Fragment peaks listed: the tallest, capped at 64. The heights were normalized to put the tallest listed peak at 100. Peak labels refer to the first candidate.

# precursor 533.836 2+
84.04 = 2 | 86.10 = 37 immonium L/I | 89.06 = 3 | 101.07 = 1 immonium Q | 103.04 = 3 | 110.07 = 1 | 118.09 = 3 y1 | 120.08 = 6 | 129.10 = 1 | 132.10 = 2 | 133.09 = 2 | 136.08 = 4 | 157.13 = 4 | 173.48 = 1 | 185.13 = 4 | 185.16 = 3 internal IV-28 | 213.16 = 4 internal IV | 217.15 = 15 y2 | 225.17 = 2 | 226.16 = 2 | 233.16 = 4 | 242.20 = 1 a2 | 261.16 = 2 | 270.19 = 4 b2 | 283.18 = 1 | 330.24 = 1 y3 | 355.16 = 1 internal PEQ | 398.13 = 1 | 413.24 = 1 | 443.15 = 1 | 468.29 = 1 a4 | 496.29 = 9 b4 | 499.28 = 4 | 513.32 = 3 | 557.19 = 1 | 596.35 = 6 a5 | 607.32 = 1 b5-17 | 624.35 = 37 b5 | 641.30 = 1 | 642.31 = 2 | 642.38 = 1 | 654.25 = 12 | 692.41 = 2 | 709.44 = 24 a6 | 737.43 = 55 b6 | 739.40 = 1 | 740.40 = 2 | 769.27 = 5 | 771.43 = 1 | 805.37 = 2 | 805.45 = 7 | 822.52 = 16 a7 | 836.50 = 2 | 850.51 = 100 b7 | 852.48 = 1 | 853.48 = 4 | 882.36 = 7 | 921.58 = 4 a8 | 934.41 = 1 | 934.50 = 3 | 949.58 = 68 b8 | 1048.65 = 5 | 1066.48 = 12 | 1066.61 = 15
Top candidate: RIPEQIIVV
Reliability: confident, 99%
Modifications: none; Cleavages seen: 6 of 8; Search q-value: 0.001; Protein: General transcription factor 3C polypeptide 1 (GTF3C1, Q12789)

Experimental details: Sample origin: Homo sapiens. The sample: run type: fraction series; strain: SK-N-MC expressing HLA-A*02:01; material: cells; health: Ewing sarcoma; treatment: untreated; extract: HLA class I peptides (bb7.2 immunoprecipitation); fraction: 5. The samples were not digested with a protease. The spectra were recorded on Orbitrap Fusion.